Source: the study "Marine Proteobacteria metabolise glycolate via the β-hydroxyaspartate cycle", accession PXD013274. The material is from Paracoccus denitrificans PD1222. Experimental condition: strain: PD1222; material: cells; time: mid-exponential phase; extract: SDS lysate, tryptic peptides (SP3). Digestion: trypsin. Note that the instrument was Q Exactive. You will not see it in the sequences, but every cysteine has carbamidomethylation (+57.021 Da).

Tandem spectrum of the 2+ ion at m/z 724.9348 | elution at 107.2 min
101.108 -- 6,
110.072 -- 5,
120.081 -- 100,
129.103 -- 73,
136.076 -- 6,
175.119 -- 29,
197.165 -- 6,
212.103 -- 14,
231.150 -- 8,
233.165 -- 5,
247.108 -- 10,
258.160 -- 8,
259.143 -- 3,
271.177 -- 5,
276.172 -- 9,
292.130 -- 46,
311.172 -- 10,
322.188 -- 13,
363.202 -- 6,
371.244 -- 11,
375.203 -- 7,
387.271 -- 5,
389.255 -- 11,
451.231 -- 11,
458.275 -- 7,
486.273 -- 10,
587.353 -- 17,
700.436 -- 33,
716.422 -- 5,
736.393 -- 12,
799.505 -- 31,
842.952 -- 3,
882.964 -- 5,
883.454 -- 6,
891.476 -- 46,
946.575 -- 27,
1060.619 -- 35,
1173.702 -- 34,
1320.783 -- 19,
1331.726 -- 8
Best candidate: KFLNFVIAEVIR
Certainty: very high
Theoretical neutral mass: 1447.8551 Da | Precursor error: -0.1 ppm | Stretches of unproven order: A8-E9, V10-I11
Peaks accounted for:
175.119	y1
387.271	y3
587.353	y5
700.436	y6
799.505	y7
946.575	y8
1060.619	y9
1173.702	y10
1320.783	y11
276.172	b2
389.255	b3
271.177	y2-NH3
258.160	b2-H2O
259.143	b2-NH3
371.244	b3-H2O
486.273	b4-NH3
458.275	b8-H2O(2+)
101.108	a1
716.422	precursor-NH3(2+)
375.203	int FLN
120.081	imm. F